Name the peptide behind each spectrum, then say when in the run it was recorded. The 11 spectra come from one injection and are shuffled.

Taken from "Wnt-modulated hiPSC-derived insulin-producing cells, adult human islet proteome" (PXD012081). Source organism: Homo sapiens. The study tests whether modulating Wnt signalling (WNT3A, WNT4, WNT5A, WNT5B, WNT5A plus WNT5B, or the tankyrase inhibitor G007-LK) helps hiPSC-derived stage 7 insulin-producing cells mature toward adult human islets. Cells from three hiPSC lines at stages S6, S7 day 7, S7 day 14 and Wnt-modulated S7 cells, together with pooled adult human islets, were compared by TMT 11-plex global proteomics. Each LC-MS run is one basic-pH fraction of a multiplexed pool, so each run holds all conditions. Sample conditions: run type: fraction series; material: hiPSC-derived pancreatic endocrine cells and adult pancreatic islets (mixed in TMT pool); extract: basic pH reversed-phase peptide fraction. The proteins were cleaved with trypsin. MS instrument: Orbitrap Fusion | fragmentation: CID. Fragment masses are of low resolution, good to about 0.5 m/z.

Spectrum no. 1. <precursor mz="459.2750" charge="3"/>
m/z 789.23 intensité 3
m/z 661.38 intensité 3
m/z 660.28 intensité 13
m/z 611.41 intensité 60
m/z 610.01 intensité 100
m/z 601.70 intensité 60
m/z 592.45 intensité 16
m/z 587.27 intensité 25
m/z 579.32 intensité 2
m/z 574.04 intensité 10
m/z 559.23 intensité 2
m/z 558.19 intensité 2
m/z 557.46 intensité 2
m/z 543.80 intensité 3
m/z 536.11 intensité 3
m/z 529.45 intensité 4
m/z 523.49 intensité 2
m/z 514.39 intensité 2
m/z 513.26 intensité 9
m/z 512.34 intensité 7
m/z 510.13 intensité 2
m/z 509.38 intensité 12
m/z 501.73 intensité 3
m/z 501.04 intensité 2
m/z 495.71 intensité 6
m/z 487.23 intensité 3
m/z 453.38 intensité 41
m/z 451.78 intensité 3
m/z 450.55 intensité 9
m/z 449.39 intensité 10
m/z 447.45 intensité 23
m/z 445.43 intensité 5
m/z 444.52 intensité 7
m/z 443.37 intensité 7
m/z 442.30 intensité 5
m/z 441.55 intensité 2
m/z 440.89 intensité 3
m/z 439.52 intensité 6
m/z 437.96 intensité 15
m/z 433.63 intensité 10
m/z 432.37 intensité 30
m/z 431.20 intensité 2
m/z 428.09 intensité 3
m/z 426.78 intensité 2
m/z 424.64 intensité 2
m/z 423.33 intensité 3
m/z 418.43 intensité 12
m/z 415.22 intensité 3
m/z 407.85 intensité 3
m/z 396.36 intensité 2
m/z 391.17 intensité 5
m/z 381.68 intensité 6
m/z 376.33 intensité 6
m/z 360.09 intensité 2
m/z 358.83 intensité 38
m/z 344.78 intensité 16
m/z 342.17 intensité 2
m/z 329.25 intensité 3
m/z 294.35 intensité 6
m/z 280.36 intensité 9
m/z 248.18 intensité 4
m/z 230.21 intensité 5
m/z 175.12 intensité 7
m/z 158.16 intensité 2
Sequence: [TMT6plex]-K[TMT6plex]EFGPPSR (firm, 98%)
Peak labels: 175.12 (y1); 358.83 (b2^2); 432.37 (b3^2); 453.38 (p-H2O^3); 509.38 (b5^2); 513.26 (y5); 514.39 (y5 iso1); 587.27 (b1); 592.45 (b7-H2O^2); 601.70 (b7^2); 660.28 (y6); 661.38 (y6 iso1); 789.23 (y7)
tR = 24.5 min

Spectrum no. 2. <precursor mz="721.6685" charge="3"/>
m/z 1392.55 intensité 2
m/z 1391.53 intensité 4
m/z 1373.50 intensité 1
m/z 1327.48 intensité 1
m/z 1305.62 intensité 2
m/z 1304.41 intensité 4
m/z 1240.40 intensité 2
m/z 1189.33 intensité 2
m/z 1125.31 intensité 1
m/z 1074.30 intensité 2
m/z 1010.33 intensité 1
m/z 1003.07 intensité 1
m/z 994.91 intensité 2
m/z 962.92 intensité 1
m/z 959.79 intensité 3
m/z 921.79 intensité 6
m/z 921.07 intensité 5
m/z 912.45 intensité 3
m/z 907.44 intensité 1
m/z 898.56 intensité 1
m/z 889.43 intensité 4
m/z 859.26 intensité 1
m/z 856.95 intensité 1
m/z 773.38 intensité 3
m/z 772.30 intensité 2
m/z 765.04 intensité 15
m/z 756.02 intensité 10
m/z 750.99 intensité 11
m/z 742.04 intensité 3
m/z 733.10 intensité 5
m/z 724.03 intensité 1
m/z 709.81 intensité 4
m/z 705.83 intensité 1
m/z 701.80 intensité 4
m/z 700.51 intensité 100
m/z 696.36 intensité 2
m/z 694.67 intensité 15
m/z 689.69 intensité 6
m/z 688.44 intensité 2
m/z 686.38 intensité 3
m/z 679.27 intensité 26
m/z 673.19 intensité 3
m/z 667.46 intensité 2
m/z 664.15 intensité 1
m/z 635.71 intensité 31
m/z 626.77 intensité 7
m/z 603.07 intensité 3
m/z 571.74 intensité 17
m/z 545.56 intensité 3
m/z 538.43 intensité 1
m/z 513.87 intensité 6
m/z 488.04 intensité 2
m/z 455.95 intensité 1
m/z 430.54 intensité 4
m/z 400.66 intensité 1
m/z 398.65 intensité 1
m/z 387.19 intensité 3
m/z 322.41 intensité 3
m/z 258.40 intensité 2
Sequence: [TMT6plex]-GIIIM[Oxidation]GEDDDSHPSEM[Oxidation]R (firm, 99%)
Peak labels: 322.41 (y2); 430.54 (y7^2); 488.04 (y8^2); 603.07 (y10^2); 635.71 (y5); 756.02 (b12-H2O^2); 765.04 (b12^2); 772.30 (y6); 773.38 (b5); 912.45 (b15-H2O^2); 921.79 (b15^2); 959.79 (b7); 1391.53 (b11); 1392.55 (b11 iso1)
tR = 32.9 min

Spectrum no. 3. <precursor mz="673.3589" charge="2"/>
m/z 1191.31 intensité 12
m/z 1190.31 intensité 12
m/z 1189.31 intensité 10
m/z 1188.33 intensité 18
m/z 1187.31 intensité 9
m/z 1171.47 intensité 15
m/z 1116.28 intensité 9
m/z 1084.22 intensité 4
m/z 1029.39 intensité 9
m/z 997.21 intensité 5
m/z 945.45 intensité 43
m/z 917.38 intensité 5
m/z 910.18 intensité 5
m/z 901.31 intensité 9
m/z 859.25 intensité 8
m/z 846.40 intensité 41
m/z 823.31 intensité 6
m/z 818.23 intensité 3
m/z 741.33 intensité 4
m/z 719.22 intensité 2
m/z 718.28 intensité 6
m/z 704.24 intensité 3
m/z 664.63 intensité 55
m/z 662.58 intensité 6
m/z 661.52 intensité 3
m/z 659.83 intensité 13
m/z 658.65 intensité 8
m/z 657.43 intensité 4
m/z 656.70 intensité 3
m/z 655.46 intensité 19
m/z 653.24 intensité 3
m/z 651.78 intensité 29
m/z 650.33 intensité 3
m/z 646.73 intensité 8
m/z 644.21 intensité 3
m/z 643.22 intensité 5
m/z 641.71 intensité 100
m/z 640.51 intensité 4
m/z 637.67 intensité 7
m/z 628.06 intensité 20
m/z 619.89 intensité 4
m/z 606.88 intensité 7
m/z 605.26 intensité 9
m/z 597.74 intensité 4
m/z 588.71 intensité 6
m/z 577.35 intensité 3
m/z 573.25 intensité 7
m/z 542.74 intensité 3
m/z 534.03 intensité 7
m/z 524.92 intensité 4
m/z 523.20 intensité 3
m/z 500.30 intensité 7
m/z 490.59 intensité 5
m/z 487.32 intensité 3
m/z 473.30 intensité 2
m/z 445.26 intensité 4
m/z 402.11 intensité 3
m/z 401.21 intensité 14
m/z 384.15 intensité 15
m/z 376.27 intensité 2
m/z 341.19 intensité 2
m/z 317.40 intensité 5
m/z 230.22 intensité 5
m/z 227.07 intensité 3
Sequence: [TMT6plex]-SQC[Carbamidomethyl]LQVPER (firm, 99%)
Peak labels: 384.15 (y3-NH3); 401.21 (y3); 402.11 (y3 iso1); 445.26 (b2); 500.30 (y4); 577.35 (a3); 605.26 (b3); 628.06 (y5); 664.63 (p-H2O^2); 718.28 (b4); 719.22 (b4 iso1); 741.33 (y6); 846.40 (b5); 901.31 (y7); 917.38 (a6); 945.45 (b6); 1029.39 (y8); 1171.47 (b8)
tR = 25.6 min

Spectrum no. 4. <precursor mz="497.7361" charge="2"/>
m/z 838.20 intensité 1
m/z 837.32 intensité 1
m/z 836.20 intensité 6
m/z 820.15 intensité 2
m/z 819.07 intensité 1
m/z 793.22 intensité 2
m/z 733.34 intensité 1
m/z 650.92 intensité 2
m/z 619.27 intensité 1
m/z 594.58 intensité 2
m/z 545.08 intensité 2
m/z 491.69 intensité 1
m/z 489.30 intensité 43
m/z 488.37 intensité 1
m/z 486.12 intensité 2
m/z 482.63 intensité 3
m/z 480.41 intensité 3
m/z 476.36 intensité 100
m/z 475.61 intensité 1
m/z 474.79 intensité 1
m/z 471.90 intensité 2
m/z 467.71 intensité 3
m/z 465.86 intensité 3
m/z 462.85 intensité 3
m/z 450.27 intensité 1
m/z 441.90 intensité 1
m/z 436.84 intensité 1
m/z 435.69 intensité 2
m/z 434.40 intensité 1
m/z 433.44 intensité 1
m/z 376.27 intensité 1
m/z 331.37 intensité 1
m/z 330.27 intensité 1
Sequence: [Acetyl]-M[Oxidation]ADFLPSR (good, 90%)
Peak labels: no ion series assigned
tR = 26.7 min

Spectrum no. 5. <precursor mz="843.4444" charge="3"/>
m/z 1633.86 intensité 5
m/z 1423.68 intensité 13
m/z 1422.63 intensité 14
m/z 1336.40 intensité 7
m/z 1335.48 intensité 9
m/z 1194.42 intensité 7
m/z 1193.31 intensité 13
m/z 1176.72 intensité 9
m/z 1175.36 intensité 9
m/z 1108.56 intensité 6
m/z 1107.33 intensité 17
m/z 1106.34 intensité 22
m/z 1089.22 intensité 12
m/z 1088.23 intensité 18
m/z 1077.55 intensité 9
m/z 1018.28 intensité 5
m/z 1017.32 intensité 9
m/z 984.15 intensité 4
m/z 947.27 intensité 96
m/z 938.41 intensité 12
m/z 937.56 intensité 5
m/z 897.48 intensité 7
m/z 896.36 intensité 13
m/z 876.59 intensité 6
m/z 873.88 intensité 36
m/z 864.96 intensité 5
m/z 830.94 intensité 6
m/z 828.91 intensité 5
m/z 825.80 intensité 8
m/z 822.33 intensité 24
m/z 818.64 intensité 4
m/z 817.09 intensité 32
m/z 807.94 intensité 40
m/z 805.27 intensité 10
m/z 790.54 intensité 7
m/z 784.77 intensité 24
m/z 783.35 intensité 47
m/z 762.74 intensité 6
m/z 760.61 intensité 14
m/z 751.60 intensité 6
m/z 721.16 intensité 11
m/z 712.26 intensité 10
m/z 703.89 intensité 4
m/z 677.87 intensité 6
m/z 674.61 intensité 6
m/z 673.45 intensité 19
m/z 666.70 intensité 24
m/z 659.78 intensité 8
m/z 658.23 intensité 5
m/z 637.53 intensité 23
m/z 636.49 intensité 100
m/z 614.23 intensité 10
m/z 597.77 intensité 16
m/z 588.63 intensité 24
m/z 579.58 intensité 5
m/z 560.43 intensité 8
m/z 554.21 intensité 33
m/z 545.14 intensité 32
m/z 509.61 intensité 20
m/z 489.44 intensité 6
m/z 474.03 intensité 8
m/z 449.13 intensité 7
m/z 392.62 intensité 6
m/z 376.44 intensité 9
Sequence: [TMT6plex]-STAALSGEAASC[Carbamidomethyl]SPIIM[Oxidation]PYK[TMT6plex] (firm, 99%)
Peak labels: 545.14 (b10^2); 554.21 (y7^2); 560.43 (b4); 588.63 (b11^2); 636.49 (y3); 637.53 (y3 iso1); 673.45 (b5); 674.61 (b5 iso1); 721.16 (y10^2); 760.61 (b14^2); 783.35 (y4); 807.94 (b15-H2O^2); 817.09 (b15^2); 873.88 (b16^2); 896.36 (y5); 897.48 (y5 iso1); 938.41 (b17-H2O^2 or b17-NH3^2); 947.27 (b17^2); 1017.32 (b9); 1018.28 (b9 iso1); 1088.23 (b10); 1089.22 (b10 iso1); 1106.34 (y19^2 or y7); 1175.36 (b11); 1335.48 (b12); 1336.40 (b12 iso1); 1422.63 (b13); 1423.68 (b13 iso1)
tR = 107.8 min

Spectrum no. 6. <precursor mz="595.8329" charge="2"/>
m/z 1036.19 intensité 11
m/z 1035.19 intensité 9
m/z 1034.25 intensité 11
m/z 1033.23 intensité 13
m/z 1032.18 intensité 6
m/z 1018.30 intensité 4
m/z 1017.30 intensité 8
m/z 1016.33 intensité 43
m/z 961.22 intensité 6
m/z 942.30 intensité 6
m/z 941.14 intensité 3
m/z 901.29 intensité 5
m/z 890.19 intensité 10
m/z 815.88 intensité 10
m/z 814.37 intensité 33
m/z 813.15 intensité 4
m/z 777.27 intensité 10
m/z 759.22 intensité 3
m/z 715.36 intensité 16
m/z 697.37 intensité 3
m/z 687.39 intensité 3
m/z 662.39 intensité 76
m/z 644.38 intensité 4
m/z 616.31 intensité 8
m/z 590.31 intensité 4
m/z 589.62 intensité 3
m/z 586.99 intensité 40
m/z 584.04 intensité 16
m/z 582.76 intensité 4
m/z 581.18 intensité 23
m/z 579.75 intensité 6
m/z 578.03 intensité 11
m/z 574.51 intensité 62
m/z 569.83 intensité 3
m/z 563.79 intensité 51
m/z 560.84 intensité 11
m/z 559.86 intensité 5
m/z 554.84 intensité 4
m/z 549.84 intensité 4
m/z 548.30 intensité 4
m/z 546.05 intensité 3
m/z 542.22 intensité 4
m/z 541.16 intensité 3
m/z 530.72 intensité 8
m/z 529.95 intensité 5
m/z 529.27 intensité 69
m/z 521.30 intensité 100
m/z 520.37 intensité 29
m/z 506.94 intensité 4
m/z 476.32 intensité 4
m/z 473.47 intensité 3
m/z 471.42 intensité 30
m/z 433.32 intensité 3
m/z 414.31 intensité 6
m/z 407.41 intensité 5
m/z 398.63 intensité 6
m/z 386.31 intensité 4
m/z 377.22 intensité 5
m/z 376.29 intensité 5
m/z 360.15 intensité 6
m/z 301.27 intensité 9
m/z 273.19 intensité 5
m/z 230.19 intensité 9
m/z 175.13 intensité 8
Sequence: [TMT6plex]-ALDSVVSDR (firm, 99%)
Peak labels: 175.13 (y1); 301.27 (b1); 360.15 (y3-NH3); 377.22 (y3); 386.31 (a2); 414.31 (b2); 476.32 (y4); 529.27 (b3); 586.99 (p-H2O^2); 616.31 (b4); 644.38 (y6-H2O); 662.39 (y6); 687.39 (a5); 697.37 (b5-H2O); 715.36 (b5); 759.22 (y7-H2O); 777.27 (y7); 814.37 (b6); 890.19 (y8); 1016.33 (b8); 1017.30 (b8 iso1)
tR = 35.1 min

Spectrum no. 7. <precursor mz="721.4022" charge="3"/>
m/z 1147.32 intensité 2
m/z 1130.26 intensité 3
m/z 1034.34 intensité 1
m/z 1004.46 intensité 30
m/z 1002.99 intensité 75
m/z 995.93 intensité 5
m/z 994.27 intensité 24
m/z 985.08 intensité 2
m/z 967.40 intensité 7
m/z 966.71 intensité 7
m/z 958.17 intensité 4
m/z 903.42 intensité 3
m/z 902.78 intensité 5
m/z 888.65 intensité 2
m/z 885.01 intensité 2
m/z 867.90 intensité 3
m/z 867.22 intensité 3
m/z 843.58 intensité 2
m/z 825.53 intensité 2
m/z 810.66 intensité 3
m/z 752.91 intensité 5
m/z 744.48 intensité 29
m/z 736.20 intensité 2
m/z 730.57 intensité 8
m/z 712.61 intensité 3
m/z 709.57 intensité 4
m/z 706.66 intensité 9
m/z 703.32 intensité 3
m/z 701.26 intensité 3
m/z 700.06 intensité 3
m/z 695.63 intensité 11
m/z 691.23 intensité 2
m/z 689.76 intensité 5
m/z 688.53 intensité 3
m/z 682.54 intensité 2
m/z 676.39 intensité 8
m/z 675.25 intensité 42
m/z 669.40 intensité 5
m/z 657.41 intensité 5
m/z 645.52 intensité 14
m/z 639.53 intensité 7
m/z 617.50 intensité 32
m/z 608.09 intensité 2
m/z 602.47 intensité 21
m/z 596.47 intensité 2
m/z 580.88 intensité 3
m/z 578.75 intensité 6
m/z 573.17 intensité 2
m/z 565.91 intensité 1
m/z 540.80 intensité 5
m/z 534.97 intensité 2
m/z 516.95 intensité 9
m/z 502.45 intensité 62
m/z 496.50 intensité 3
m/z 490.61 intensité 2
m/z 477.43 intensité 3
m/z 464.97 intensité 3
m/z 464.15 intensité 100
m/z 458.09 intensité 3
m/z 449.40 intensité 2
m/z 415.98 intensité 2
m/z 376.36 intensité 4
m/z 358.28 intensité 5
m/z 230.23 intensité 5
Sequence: [Acetyl]-GEEANDDK[TMT6plex]K[TMT6plex]PTTK[TMT6plex] (firm, 99%)
Peak labels: 376.36 (y1); 464.15 (y6^3); 477.43 (y2); 502.45 (y7^3); 516.95 (y5^2); 602.47 (y10^3); 645.52 (y11^3); 657.41 (y4-H2O); 675.25 (y4); 676.39 (y4 iso1); 695.63 (y6^2); 752.91 (y7^2); 810.66 (y8^2)
tR = 21.4 min

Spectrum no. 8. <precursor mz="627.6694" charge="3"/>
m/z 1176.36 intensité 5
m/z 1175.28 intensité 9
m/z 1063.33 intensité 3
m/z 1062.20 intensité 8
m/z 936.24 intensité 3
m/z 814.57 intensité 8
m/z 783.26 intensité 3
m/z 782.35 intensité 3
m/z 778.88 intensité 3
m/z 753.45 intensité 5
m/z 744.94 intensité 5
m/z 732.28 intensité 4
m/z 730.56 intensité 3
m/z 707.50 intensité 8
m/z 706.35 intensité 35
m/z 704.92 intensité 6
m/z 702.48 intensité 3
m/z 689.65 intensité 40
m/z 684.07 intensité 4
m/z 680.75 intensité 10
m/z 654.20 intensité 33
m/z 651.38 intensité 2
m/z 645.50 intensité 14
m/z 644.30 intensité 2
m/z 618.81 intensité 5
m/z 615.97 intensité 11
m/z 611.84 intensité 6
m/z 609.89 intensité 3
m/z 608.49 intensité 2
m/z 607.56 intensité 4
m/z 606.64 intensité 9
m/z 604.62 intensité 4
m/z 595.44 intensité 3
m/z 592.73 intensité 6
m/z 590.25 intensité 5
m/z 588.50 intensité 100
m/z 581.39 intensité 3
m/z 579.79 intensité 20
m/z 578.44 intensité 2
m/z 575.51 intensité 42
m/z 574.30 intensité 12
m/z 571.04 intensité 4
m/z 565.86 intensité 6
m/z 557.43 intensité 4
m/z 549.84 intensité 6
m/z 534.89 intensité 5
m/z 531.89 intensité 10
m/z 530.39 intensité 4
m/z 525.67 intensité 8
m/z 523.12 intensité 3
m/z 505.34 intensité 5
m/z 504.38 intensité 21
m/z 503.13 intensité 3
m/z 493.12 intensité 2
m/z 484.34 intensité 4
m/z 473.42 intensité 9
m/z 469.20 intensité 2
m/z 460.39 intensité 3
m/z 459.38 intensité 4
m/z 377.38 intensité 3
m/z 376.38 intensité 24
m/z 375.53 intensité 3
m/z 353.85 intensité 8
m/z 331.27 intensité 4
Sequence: [TMT6plex]-TGASWTDNIMAQK[TMT6plex] (firm, 98%)
Peak labels: 331.27 (b1); 376.38 (y1); 377.38 (y1 iso1); 459.38 (b3); 504.38 (y2); 505.34 (y2 iso1); 531.89 (b8^2); 575.51 (y3 or y8^2); 579.79 (b9-H2O^2 or b9-NH3^2); 588.50 (b9^2); 654.20 (b10^2); 680.75 (b11-H2O^2 or b11-NH3^2); 689.65 (b11^2); 706.35 (y4); 707.50 (y4 iso1); 732.28 (b5); 753.45 (b12^2)
tR = 91.6 min

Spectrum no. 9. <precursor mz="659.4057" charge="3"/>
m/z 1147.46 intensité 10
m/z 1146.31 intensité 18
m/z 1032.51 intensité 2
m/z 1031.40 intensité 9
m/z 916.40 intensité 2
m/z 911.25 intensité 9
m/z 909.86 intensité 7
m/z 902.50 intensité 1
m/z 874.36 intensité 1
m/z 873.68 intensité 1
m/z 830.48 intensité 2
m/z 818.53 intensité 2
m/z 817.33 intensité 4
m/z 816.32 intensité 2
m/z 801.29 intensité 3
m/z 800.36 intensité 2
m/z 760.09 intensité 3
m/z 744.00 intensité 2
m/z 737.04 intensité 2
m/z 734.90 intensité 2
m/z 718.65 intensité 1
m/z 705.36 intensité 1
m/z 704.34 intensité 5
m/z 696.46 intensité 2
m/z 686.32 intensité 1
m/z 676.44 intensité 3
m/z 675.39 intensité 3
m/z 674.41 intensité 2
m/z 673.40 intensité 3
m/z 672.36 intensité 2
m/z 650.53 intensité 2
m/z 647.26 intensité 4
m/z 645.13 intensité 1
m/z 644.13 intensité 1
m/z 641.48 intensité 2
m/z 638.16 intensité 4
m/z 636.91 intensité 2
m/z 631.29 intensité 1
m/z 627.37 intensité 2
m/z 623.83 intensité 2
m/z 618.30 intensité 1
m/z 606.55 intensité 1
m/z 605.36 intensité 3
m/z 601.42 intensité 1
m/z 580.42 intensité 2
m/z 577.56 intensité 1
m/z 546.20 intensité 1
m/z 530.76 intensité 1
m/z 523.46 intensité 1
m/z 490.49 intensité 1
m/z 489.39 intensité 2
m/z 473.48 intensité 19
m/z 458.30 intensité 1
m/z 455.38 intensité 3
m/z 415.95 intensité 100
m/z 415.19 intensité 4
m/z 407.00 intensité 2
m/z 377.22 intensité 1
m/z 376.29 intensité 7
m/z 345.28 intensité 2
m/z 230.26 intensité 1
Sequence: [TMT6plex]-DLFVIVDDPK[TMT6plex]K[TMT6plex] (firm, 99%)
Peak labels: 376.29 (y1); 377.22 (y1 iso1); 415.95 (y3^2); 473.48 (y4^2); 605.36 (b3); 606.55 (b3 iso1); 636.91 (y7^2); 704.34 (b4); 705.36 (b4 iso1); 760.09 (y9^2); 801.29 (b10^2); 817.33 (b5); 818.53 (b5 iso1); 916.40 (b6); 1031.40 (b7); 1032.51 (b7 iso1); 1146.31 (b8); 1147.46 (b8 iso1)
tR = 139.9 min

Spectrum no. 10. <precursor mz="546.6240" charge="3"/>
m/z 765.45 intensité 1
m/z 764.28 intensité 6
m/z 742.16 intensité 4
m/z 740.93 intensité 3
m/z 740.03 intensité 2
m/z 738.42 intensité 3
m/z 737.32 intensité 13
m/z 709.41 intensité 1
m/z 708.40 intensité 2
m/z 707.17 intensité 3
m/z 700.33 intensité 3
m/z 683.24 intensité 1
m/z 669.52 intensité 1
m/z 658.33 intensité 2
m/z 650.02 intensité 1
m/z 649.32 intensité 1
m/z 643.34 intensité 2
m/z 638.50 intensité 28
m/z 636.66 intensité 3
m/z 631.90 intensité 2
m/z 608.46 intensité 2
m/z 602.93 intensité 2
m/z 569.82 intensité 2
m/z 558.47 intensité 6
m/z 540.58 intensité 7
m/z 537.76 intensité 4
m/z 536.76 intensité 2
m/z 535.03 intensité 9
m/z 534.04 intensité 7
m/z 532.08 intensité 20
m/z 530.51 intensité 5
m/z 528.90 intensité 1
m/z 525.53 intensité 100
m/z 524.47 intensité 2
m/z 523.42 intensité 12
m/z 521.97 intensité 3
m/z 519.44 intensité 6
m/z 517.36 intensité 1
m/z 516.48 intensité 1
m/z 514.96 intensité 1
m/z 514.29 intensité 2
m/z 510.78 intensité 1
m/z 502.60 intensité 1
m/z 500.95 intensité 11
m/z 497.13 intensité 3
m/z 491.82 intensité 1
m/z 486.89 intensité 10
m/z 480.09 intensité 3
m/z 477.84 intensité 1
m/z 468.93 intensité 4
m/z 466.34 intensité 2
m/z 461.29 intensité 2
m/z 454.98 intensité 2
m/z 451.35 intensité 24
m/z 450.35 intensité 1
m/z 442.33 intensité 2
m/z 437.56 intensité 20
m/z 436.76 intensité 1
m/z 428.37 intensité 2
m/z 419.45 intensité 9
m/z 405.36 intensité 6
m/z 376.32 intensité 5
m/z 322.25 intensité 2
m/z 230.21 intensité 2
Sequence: [TMT6plex]-AC[Carbamidomethyl]M[Oxidation]VGHVDFK[TMT6plex] (firm, 99%)
Peak labels: 376.32 (y1); 437.56 (y5^2); 451.35 (b6^2); 500.95 (b7^2); 523.42 (y2); 524.47 (y2 iso1); 558.47 (b8^2); 631.90 (b9^2); 638.50 (y3); 737.32 (y4); 738.42 (y4 iso1); 764.28 (b5); 765.45 (b5 iso1)
tR = 40.0 min

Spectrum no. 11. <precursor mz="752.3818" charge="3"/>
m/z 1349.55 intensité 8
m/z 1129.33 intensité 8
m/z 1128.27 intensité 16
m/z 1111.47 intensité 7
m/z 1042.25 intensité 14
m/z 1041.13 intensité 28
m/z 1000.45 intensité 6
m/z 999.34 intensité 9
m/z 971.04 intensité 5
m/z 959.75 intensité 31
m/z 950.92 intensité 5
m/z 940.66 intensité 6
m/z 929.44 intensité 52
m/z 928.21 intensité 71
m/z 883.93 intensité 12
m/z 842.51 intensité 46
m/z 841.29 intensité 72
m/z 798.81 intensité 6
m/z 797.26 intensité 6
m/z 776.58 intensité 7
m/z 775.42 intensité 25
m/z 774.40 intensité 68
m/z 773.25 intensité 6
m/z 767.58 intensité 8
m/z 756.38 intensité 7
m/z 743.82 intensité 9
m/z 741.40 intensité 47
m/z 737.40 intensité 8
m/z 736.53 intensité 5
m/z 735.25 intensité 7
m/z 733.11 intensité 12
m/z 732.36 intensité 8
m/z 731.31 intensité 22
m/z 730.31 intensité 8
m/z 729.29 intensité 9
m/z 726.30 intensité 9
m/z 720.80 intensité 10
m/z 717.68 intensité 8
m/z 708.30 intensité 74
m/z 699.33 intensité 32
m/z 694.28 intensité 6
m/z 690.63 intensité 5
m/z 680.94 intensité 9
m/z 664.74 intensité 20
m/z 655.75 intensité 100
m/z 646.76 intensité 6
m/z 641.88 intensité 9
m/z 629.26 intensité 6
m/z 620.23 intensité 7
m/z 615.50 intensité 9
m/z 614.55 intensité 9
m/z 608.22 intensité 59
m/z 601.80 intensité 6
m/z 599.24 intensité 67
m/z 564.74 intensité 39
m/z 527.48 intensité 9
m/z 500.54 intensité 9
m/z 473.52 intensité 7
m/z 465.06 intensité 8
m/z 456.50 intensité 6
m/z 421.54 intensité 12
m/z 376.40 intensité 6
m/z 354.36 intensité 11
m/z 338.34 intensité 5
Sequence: [TMT6plex]-ILASC[Carbamidomethyl]PQQSLSPENYYR (firm, 99%)
Peak labels: 527.48 (b3); 564.74 (y9^2); 608.22 (b9^2); 664.74 (b10^2); 708.30 (b11^2); 726.30 (y5-H2O); 741.40 (y12^2); 774.40 (b5); 775.42 (b5 iso1); 841.29 (y6); 928.21 (y7); 959.75 (b15^2); 999.34 (b7); 1000.45 (b7 iso1); 1041.13 (b16^2); 1111.47 (y9-NH3); 1128.27 (y9); 1129.33 (y9 iso1)
tR = 106.3 min